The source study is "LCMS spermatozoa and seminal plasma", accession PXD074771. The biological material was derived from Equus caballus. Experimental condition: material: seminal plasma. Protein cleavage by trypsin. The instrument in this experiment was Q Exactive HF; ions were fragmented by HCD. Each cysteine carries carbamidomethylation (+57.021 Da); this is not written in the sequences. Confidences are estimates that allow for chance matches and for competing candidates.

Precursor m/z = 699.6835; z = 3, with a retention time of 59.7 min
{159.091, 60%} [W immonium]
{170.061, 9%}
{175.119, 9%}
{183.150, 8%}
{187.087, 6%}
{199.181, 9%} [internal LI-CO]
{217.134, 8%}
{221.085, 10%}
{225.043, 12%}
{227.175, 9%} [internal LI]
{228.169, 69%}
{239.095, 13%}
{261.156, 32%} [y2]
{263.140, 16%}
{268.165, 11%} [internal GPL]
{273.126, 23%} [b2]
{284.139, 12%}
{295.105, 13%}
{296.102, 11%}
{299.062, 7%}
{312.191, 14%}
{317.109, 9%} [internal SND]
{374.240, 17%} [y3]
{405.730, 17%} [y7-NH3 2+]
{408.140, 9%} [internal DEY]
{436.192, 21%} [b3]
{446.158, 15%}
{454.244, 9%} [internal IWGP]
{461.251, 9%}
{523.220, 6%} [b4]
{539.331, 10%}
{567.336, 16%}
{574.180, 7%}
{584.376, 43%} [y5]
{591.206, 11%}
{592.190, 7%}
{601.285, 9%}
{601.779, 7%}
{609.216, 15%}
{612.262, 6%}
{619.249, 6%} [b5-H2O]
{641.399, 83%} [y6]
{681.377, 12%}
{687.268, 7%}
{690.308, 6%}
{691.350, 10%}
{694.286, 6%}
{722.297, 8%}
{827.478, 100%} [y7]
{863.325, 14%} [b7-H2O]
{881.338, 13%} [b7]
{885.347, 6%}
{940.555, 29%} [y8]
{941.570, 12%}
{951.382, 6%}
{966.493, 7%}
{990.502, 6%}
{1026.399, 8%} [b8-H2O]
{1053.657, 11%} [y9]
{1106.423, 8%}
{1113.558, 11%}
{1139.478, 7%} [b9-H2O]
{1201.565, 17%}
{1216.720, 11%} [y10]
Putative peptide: [Formyl]-MLYSNDEYLIWGPLINK - leaning